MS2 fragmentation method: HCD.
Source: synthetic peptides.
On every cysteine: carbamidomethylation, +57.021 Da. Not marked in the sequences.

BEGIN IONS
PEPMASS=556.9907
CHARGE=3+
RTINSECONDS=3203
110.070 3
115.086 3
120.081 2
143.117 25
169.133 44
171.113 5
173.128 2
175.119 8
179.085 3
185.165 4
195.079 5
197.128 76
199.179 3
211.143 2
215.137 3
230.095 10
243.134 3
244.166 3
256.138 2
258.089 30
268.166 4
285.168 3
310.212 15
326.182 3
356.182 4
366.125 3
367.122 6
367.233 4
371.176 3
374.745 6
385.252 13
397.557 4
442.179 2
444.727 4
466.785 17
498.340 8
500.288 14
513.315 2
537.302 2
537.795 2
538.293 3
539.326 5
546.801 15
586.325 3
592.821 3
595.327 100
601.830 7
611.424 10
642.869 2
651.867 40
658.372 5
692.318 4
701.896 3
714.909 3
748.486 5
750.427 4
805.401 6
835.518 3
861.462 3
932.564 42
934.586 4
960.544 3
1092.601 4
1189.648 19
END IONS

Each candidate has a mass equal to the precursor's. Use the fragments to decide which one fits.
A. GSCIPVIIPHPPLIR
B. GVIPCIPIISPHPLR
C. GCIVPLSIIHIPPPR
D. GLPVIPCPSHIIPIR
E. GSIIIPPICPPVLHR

Answer: D (GLPVIPCPSHIIPIR). Matched fragment ions of the b and y series: 4 for A, 7 for B, 1 for C, 19 for D and 1 for E.

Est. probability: 99%
Annotation: y10^2 595.327, int(PV) 197.128, int(PV-CO) 169.133, y8 932.564, y11^2 651.867, int(PC) 258.089, a2 143.117, y10 1189.648, y8^2 466.785, int(LPV) 310.212, y9^2 546.801, y13^3 500.288, y3 385.252, int(PC-CO) 230.095, y5 611.424, y1 175.119, y4 498.340, y6^2 374.745, y6 748.486, b2 171.113, int(PCPSHI) 692.318, b3 268.166, b4 367.233, y9 1092.601, imm H 110.070, b11^2 586.325, y7 835.518, int(IPC) 371.176, y9-NH3^2 538.293, int(LP) 211.143, y9-H2O^2 537.795, b12^2 642.869